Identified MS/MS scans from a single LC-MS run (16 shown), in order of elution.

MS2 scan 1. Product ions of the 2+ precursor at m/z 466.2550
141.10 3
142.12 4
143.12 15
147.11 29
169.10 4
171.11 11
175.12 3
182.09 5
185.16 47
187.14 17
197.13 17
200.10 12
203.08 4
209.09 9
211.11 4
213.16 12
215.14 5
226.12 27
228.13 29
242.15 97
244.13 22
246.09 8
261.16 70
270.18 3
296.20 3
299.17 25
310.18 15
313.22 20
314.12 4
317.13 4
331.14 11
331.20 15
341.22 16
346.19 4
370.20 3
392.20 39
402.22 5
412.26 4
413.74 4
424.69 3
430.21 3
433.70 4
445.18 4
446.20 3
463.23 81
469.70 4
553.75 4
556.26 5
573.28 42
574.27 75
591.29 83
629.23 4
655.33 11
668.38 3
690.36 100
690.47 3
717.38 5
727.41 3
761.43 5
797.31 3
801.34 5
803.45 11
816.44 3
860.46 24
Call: AGLVQAMNK
P(correct): 99%
Not ruled out: n/a
Formula: C39H70N12O12S
Error: -0.3 ppm
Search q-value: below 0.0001
Residues the ladder does not order: none
Assigned peaks: int GL-CO at 143.12; y1 at 147.11; int GL at 171.11; int LV-CO at 185.16; int QA at 200.10; int AM at 203.08; int LV at 213.16; int VQ at 228.13; b3 at 242.15; y2-NH3 at 244.13; int MN at 246.09; y2 at 261.16; int GLV at 270.18; int VQA at 299.17; a4 at 313.22; int AMN at 317.13; int QAM at 331.14; b4 at 341.22; y3 at 392.20; y7++ at 402.22; int LVQA at 412.26; int VQAM at 430.21; int QAMN at 445.18; y4 at 463.23; y5-NH3 at 574.27; y5 at 591.29; y6 at 690.36; y7 at 803.45; y8 at 860.46

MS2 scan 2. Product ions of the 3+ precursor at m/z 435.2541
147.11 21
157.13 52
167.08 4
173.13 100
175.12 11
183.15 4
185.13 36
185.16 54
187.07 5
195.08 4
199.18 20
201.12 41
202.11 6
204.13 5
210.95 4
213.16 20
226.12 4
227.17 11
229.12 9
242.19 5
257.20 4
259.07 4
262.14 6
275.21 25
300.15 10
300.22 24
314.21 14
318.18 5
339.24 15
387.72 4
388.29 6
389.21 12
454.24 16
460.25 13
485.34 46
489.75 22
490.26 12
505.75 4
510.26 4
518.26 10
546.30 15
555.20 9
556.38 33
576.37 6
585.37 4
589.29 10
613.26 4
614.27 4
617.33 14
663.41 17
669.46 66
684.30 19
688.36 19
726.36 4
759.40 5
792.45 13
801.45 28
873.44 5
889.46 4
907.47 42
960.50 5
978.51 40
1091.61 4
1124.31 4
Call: VLLADESSTIKK
P(correct): 99%
Not ruled out: n/a
Formula: C57H102N14O20
Error: +0.8 ppm
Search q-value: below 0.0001
Residues the ladder does not order: V1-L2, S8-T9
Assigned peaks: y1 at 147.11; a2 at 185.16; b2 at 213.16; y2-H2O at 257.20; y2 at 275.21; int LAD at 300.15; y7-H2O++ at 387.72; y3 at 388.29; y8++ at 454.24; y9++ at 489.75; y10++ at 546.30; y5 at 576.37; y6 at 663.41; y7 at 792.45; y8-H2O at 889.46; y8 at 907.47; y9-H2O at 960.50; y9 at 978.51
Looks chimeric with: SLLAPLKK [z=2] - b2 at 201.12; b3 at 314.21; y4 at 485.34; y5 at 556.38; y6 at 669.46

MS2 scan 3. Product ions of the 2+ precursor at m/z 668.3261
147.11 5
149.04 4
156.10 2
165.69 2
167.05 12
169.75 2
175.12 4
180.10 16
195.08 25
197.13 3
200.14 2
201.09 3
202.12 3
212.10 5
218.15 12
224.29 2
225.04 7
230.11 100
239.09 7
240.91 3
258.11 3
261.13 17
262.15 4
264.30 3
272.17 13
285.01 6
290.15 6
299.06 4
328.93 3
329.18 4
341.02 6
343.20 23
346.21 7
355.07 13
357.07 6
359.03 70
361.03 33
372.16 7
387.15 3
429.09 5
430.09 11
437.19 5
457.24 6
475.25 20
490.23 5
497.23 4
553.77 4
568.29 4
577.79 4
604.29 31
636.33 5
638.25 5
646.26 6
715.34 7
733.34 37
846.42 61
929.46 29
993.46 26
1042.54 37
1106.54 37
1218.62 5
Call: TQLM(ox)LEEEQAK
P(correct): 99%
Not ruled out: n/a
Formula: C55H94N14O22S
Error: -0.8 ppm
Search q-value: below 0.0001
Residues the ladder does not order: T1-Q2
Assigned peaks: y1 at 147.11; y2-H2O at 200.14; a2 at 202.12; b2-H2O at 212.10; y2 at 218.15; b2 at 230.11; int EQ at 258.11; int LM(ox) at 261.13; y3-NH3 at 329.18; b3 at 343.20; y3 at 346.21; int EEQ at 387.15; y4-H2O at 457.24; y4 at 475.25; b4 at 490.23; y8++ at 497.23; y9++ at 553.77; y5 at 604.29; precursor-CH4SO++ at 636.33; b6-NH3 at 715.34; y6 at 733.34; y7 at 846.42; y8-CH4SO at 929.46; y8 at 993.46; y9-CH4SO at 1042.54; y9 at 1106.54

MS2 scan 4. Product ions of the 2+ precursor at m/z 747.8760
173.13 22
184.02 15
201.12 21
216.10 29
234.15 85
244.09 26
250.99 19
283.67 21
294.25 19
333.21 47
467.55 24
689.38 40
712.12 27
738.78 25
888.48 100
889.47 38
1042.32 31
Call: ISQDYAQNEIVSK
P(correct): 90%
Not ruled out: n/a
Formula: C64H103N17O24
Error: +0.8 ppm
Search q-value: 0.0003
Residues the ladder does not order: I1-S2, Q3-Y5, A6-Q7, N8-I10, S12-K13
Assigned peaks: a2 at 173.13; b2 at 201.12; int SQ at 216.10; y2 at 234.15; int QD at 244.09; y3 at 333.21; y6 at 689.38; y8 at 888.48

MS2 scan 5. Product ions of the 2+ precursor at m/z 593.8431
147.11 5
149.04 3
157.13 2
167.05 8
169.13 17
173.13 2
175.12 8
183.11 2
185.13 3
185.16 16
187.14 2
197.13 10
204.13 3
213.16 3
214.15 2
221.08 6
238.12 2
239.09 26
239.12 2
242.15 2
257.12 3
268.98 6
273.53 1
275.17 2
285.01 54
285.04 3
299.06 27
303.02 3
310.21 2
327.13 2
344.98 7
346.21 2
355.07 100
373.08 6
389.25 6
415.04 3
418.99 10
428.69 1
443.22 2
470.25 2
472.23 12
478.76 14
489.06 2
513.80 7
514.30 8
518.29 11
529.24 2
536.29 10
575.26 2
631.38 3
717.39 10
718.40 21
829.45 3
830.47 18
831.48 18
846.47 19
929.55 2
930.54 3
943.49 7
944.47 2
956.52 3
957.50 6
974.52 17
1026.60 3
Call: VIQQSIETIR
P(correct): 99%
Not ruled out: n/a
Formula: C51H91N15O17
Error: -0.1 ppm
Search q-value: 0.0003
Residues the ladder does not order: V1-I2, T8-I9
Assigned peaks: y1 at 175.12; a2 at 185.16; b2 at 213.16; y3 at 389.25; y8-H2O++ at 478.76; y4 at 518.29; y5 at 631.38; y6 at 718.40; y7-NH3 at 829.45; y7 at 846.47; y8-H2O at 956.52; y8-NH3 at 957.50; y8 at 974.52

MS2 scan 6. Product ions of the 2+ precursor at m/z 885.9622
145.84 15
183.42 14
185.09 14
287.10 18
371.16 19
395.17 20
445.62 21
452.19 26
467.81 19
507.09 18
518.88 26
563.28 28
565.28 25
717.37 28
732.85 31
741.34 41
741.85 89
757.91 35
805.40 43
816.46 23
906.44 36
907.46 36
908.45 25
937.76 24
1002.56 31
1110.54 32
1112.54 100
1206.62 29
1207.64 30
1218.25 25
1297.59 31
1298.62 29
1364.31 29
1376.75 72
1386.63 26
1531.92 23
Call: AGEHGLGFSVVADEVRK
P(correct): 90%
Not ruled out: n/a
Formula: C77H123N23O25
Error: +2.1 ppm
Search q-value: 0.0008
Residues the ladder does not order: A1-H4, G7-F8, S9-V10, V11-A12, D13-K17
Assigned peaks: b4 at 395.17; b5 at 452.19; b12++ at 563.28; b6 at 565.28; y7 at 816.46; y9 at 1002.56; y11 at 1206.62; y13 at 1376.75

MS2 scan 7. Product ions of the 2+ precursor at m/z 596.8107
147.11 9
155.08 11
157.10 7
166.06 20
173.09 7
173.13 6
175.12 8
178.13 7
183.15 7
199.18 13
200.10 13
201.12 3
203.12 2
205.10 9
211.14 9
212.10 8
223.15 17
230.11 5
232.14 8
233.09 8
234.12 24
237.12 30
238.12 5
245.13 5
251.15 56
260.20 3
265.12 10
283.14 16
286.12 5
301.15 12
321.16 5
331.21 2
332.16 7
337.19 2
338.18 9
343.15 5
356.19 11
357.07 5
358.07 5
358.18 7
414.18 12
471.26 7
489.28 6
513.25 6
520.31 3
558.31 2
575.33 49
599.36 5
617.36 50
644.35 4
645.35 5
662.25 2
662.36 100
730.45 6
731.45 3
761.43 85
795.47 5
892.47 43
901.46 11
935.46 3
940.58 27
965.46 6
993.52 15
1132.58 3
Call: AGATMVSPFVGR
P(correct): 99%
Not ruled out: n/a
Formula: C52H85N15O15S
Error: -0.2 ppm
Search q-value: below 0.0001
Residues the ladder does not order: A1-A3, P8-F9
Assigned peaks: int AT-H2O at 155.08; int VG at 157.10; int AT at 173.09; y1 at 175.12; b3 at 200.10; int TM-CO at 205.10; int GAT-H2O at 212.10; int GAT at 230.11; y2 at 232.14; int TM at 233.09; int PF at 245.13; b4-H2O at 283.14; b4 at 301.15; y3 at 331.21; int TMV at 332.16; b5-H2O at 414.18; b6-H2O at 513.25; y5-NH3 at 558.31; y5 at 575.33; y6-H2O at 644.35; y6 at 662.36; y7 at 761.43; y8 at 892.47; y9 at 993.52

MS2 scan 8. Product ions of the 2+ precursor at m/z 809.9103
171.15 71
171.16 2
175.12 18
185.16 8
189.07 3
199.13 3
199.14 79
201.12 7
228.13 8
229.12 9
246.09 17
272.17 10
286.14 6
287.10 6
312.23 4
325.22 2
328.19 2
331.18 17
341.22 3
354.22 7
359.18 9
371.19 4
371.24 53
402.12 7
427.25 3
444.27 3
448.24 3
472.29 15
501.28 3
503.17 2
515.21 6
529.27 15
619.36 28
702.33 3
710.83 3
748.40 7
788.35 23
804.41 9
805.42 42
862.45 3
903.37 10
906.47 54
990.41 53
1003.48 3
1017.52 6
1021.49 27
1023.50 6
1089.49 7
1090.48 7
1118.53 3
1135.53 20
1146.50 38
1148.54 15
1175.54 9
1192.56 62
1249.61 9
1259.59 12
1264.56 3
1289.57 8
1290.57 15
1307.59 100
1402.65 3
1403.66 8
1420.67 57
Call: VVIDGNDTGEFTPVR
P(correct): 99%
Not ruled out: n/a
Formula: C70H111N19O25
Error: +3.8 ppm
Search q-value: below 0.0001
Residues the ladder does not order: P13-V14
Assigned peaks: a2 at 171.15; y1 at 175.12; b2 at 199.14; int ID-CO at 201.12; int ID at 229.12; int IDG at 286.14; int DGN at 287.10; b3 at 312.23; int VID at 328.19; y3-NH3 at 354.22; y3 at 371.24; int DGND at 402.12; y4 at 472.29; y5 at 619.36; y6 at 748.40; y7 at 805.42; y8 at 906.47; y9-H2O at 1003.48; y9 at 1021.49; y10 at 1135.53; y11 at 1192.56; y12-H2O at 1289.57; y12-NH3 at 1290.57; y12 at 1307.59; y13-H2O at 1402.65; y13 at 1420.67

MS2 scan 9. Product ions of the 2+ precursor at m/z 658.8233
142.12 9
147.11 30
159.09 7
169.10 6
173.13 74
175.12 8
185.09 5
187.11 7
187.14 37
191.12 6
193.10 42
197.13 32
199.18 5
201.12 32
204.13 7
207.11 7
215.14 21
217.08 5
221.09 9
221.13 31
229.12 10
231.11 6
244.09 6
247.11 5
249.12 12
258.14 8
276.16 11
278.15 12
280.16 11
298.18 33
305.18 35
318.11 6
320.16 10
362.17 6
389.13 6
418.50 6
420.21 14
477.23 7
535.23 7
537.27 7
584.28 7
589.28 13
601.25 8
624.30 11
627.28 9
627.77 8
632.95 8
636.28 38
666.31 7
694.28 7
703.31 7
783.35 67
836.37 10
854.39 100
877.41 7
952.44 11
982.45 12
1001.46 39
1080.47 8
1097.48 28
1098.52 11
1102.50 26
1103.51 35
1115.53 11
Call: LTTFAFTDDGTK
P(correct): 99%
Not ruled out: n/a
Formula: C59H89N13O21
Error: +1.9 ppm
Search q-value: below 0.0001
Residues the ladder does not order: L1-T2, G10-T11
Assigned peaks: y1 at 147.11; a2 at 187.14; b2-H2O at 197.13; b2 at 215.14; int TD at 217.08; int TF-CO at 221.13; int TF-H2O at 231.11; int TF at 249.12; b3-H2O at 298.18; y3 at 305.18; int TFA at 320.16; y4 at 420.21; y5 at 535.23; y6 at 636.28; y7 at 783.35; y8 at 854.39; y9 at 1001.46; y10 at 1102.50; y10 M+1 at 1103.51
Looks chimeric with: GYDGGPFFSADGK [z=2] - y2 at 204.13; b2 at 221.09; y5 at 477.23; y6 at 624.30; b7 at 694.28; y11 at 1097.48

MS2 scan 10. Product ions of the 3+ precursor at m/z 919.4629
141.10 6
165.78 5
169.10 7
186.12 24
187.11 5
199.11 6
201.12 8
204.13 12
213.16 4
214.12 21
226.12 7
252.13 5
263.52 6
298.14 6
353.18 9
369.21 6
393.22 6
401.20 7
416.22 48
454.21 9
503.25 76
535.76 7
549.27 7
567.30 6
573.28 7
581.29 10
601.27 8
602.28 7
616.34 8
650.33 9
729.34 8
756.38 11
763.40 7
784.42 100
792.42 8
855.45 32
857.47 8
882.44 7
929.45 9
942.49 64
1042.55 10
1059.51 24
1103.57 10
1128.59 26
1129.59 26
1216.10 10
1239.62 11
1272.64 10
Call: EVSPTATITPQNNFQSVSAPAISPDGK
P(correct): 90%
Not ruled out: n/a
Formula: C119H190N32O43
Error: +0.2 ppm
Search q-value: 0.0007
Residues the ladder does not order: E1-N12, N13-Q15, S16-V17, P20-A21, P24-D25, G26-K27
Assigned peaks: int AP-CO at 141.10; int AP at 169.10; y2-H2O at 186.12; y2-NH3 at 187.11; int PT at 199.11; a2 at 201.12; y2 at 204.13; int PQ at 226.12; b3-H2O at 298.14; int PAIS at 369.21; y4 at 416.22; int PQNN at 454.21; y5 at 503.25; int PAISPD at 581.29; int PQNNF at 601.27; y6 at 616.34; y8 at 784.42; y9 at 855.45; y10 at 942.49; y12 at 1128.59; y12 M+1 at 1129.59; b12 at 1239.62

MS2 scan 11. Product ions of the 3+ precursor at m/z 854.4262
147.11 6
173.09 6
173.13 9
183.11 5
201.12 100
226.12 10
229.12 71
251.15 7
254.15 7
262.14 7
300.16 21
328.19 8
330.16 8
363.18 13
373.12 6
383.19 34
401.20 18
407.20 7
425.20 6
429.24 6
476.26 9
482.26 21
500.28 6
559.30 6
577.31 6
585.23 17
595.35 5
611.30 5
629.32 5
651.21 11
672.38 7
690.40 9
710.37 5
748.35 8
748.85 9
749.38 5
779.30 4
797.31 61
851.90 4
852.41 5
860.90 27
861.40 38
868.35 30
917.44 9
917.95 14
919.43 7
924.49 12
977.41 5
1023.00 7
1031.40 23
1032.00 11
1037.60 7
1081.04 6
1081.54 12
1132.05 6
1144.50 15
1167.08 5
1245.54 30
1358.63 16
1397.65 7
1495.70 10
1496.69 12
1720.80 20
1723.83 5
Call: DIATVEVLPQHLTLYAPDC(cam)YDK
P(correct): 99%
Not ruled out: n/a
Formula: C115H177N27O37S
Error: +1.9 ppm
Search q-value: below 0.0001
Residues the ladder does not order: D1-I2, P9-Q10, P17-D18
Assigned peaks: y1 at 147.11; int AT at 173.09; a2 at 201.12; int PQ at 226.12; b2 at 229.12; int HL at 251.15; y2 at 262.14; b3 at 300.16; int VEV at 328.19; int TVE at 330.16; int PQH at 363.18; int PDC(cam) at 373.12; b4-H2O at 383.19; b4 at 401.20; y3 at 425.20; int TVEV at 429.24; int LPQH at 476.26; b5-H2O at 482.26; b5 at 500.28; int PQHLT at 577.31; y4 at 585.23; b6-H2O at 611.30; b6 at 629.32; int PDC(cam)YD at 651.21; int PQHLTL at 690.40; b7-H2O at 710.37; y12++ at 748.35; y12++ M+1 at 748.85; y6-H2O at 779.30; y6 at 797.31; y14-H2O++ at 851.90; y14++ at 860.90; y14++ M+1 at 861.40; y7 at 868.35; y15++ at 917.44; y15++ M+1 at 917.95; y17-NH3++ at 1023.00; y8 at 1031.40; y18++ at 1081.04; y18++ M+1 at 1081.54; y9 at 1144.50; y20++ at 1167.08; y10 at 1245.54; y11 at 1358.63; y12 at 1495.70; y12 M+1 at 1496.69; y14 at 1720.80

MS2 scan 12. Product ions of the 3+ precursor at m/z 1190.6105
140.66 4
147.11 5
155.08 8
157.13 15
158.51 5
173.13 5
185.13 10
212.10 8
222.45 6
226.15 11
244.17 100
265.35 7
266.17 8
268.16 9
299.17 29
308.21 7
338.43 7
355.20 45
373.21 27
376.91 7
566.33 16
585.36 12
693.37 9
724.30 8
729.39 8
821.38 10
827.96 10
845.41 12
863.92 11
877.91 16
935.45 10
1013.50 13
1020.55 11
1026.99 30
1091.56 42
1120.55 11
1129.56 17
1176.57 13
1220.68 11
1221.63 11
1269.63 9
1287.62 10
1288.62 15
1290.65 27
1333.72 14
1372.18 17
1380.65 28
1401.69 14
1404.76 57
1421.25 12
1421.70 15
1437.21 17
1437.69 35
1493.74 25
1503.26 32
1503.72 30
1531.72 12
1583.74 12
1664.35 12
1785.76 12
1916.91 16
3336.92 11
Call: ALNPGLYVYHC(cam)ATAPVGMHIANGMYGLILVEPK
P(correct): 90%
Not ruled out: n/a
Formula: C163H253N41O43S3
Error: +1.8 ppm
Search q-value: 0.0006
Residues the ladder does not order: A1-L2, P4-L6, V8-H10, A12-A14, P15-M18, N22-I28, L29-V30
Assigned peaks: y1 at 147.11; int PG at 155.08; a2 at 157.13; b2 at 185.13; int NP at 212.10; y2-H2O at 226.15; y2 at 244.17; int PGL at 268.16; b3 at 299.17; y3-H2O at 355.20; y3 at 373.21; b6 at 566.33; y5 at 585.36; b7 at 729.39; y15++ at 827.96; b19++ at 1026.99; y23++ at 1221.63; b11 at 1288.62; y12 at 1333.72; y13 at 1404.76; y27-H2O++ at 1493.74; b14 at 1531.72

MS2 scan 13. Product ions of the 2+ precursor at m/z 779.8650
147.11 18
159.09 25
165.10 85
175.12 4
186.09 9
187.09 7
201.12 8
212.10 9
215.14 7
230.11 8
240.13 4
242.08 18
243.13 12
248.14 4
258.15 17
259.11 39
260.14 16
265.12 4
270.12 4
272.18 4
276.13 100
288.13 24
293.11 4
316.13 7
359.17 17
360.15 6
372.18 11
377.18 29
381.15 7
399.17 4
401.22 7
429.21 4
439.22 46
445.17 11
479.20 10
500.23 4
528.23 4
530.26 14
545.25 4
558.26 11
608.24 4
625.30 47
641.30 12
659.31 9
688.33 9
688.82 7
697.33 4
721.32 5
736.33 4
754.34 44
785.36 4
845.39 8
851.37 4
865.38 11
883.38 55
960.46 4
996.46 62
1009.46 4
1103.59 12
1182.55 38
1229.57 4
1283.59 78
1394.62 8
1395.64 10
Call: FQTWLEEWYEK
P(correct): 99%
Not ruled out: n/a
Formula: C76H99N15O21
Error: +0.9 ppm
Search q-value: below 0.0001
Residues the ladder does not order: F1-Q2, Y9-E10
Assigned peaks: y1 at 147.11; imm W at 159.09; int QT-H2O at 212.10; int LE-CO at 215.14; int QT at 230.11; int LE at 243.13; a2 at 248.14; y2-H2O at 258.15; b2-NH3 at 259.11; int TW-CO at 260.14; int YE-CO at 265.12; int TW-H2O at 270.12; b2 at 276.13; int TW at 288.13; int YE at 293.11; int EW at 316.13; b3-H2O at 359.17; b3-NH3 at 360.15; int LEE at 372.18; b3 at 377.18; int TWL at 401.22; int WLE at 429.21; y3 at 439.22; int EEW at 445.17; int EWY at 479.20; int TWLE at 530.26; b4-H2O at 545.25; int WLEE at 558.26; y4 at 625.30; y10-H2O++ at 697.33; y5-H2O at 736.33; y5 at 754.34; y6-H2O at 865.38; y6 at 883.38; y7 at 996.46; y8 at 1182.55

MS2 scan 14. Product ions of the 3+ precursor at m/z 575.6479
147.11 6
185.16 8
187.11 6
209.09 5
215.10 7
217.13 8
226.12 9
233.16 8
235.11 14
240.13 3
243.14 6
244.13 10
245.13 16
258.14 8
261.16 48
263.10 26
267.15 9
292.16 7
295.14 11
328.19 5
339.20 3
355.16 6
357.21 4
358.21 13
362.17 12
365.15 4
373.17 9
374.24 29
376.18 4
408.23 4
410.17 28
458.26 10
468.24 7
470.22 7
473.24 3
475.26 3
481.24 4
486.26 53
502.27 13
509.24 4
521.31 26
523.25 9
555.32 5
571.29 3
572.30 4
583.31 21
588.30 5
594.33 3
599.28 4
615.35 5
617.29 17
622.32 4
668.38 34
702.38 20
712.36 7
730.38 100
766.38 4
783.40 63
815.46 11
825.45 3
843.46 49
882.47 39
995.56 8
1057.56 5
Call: KEDIPFLVDFFLNK
P(correct): 99%
Not ruled out: n/a
Formula: C84H125N17O22
Error: +1.9 ppm
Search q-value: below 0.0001
Residues the ladder does not order: K1-E2
Assigned peaks: y1 at 147.11; int VD-CO at 187.11; int VD at 215.10; int PF-CO at 217.13; int DF-CO at 235.11; b2-H2O at 240.13; y2-H2O at 243.14; y2-NH3 at 244.13; int PF at 245.13; b2 at 258.14; y2 at 261.16; int DF at 263.10; int FF-CO at 267.15; b5++ at 292.16; int FF at 295.14; int LVD at 328.19; b3-H2O at 355.16; y3-NH3 at 357.21; int IPF at 358.21; int VDF at 362.17; b3 at 373.17; y3 at 374.24; int FFL at 408.23; int DFF at 410.17; a4 at 458.26; b4-H2O at 468.24; int DIPF at 473.24; int FLVD at 475.26; b4 at 486.26; int VDFF at 509.24; y4 at 521.31; int DFFL at 523.25; int PFLVD at 572.30; b5 at 583.31; y5 at 668.38; a6 at 702.38; b6-H2O at 712.36; b6 at 730.38; y6-NH3 at 766.38; y6 at 783.40; a7 at 815.46; b7-H2O at 825.45; b7 at 843.46; y7 at 882.47; y8 at 995.56; b9 at 1057.56

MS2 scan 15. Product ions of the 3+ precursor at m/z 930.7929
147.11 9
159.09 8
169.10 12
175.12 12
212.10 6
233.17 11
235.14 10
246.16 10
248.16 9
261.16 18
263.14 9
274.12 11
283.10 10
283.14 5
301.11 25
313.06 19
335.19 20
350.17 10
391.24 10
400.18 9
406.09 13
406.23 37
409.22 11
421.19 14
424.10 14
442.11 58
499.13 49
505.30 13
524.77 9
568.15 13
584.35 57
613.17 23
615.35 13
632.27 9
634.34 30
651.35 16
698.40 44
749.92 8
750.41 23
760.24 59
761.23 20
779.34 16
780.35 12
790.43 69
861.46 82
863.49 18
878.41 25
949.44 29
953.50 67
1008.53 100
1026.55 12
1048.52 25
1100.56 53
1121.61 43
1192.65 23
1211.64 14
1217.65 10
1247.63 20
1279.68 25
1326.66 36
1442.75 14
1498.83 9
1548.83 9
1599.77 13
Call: ALGM(ox)GDAFVAVANDYSAIFYNPAGLAR
P(correct): 99%
Not ruled out: n/a
Formula: C126H188N32O38S
Error: +3.1 ppm
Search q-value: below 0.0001
Residues the ladder does not order: A1-A7, A12-D14, P22-L25
Assigned peaks: y1 at 175.12; y2 at 246.16; int AND at 301.11; int VAND at 400.18; y6 at 584.35; b7 at 632.27; y7 at 698.40; b8 at 779.34; y8 at 861.46; b9 at 878.41; b10 at 949.44; y9 at 1008.53; b11 at 1048.52; y10 at 1121.61; y11 at 1192.65; y12 at 1279.68; y13 at 1442.75

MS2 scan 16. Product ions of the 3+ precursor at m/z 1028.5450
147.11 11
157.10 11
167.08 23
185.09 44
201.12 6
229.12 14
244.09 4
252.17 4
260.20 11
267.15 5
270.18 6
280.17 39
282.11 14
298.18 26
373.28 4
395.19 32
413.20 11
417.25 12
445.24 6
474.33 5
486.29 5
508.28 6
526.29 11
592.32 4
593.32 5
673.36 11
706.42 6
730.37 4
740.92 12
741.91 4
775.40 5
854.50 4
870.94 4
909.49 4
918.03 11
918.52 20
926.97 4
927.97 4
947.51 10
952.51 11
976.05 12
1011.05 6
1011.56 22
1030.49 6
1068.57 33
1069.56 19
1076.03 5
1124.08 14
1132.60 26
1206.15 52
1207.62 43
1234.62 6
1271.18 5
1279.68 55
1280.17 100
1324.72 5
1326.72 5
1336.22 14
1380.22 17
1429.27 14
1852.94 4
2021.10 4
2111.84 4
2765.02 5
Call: LDPSIFFQDADQLIRPSTAYVMTTLLK
P(correct): 99%
Not ruled out: n/a
Formula: C141H223N33O42S
Error: +2.7 ppm
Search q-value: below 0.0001
Residues the ladder does not order: L1-D2, P3-S4, A10-D11, Q12-I14, P16-V21, M22-T23
Assigned peaks: y1 at 147.11; int PS-CO at 157.10; int PS-H2O at 167.08; int PS at 185.09; a2 at 201.12; b2 at 229.12; int QD at 244.09; y2 at 260.20; a3 at 298.18; y3 at 373.28; b4-H2O at 395.19; b4 at 413.20; int PSIF at 445.24; y4 at 474.33; b5-H2O at 508.28; b5 at 526.29; int PSIFF at 592.32; b6 at 673.36; y6 at 706.42; y13++ at 740.92; y16++ at 918.03; y25+++ at 952.51; y18++ at 1011.05; y19++ at 1068.57; y20-NH3++ at 1124.08; y20++ at 1132.60; y21++ at 1206.15; y22-NH3++ at 1271.18; y22++ at 1279.68; y22++ M+1 at 1280.17; y12 at 1324.72; y23++ at 1336.22; y18 at 2021.10

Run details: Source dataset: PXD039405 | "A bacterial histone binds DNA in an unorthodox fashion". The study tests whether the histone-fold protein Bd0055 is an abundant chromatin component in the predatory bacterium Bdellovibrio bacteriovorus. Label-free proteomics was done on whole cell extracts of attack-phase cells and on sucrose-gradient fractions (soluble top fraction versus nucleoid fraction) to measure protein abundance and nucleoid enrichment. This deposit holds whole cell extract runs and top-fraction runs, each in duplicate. Sample conditions: organism: Bdellovibrio bacteriovorus; material: cells; extract: whole cell extract; method: Q Exactive, HCD, 120 min gradient. Proteins were cut into peptides with trypsin. MS2 fragmentation method: HCD.